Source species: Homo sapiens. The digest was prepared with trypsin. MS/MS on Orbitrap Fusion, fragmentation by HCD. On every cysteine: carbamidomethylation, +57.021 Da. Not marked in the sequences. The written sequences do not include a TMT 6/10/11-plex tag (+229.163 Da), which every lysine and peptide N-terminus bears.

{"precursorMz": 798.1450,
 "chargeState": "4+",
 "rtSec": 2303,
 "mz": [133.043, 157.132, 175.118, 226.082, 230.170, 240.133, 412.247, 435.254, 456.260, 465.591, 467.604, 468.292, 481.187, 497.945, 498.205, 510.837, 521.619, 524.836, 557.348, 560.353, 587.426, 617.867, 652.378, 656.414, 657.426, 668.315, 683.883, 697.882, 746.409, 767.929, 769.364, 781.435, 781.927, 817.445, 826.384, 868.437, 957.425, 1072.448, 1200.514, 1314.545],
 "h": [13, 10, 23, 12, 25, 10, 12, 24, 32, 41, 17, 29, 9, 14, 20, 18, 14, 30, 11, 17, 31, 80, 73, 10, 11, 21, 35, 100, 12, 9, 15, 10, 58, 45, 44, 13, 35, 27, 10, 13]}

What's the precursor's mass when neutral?
It is 3188.551 Da, since (m/z − 1.00728) × 4 gives that value.

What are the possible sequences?
KPGHGIADCPAALENQDMGTGICYR
Confidence: very high

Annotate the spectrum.
ion	m/z
imm. C(cam)	133.043
y1	175.118
cleaved tag	230.170
int. PAA	240.133
b8³⁺	412.247
b9³⁺	465.591
b5²⁺	468.292
y3-NH3	481.187
b10³⁺	497.945
b11³⁺	521.619
b6²⁺	524.836
b7²⁺	560.353
b1	587.426
b8²⁺	617.867
y5	668.315
b9²⁺	697.882
b10²⁺	746.409
y6	769.364
b11²⁺	781.927
b12²⁺	817.445
y7	826.384
y8	957.425
y9	1072.448
y10	1200.514
y11	1314.545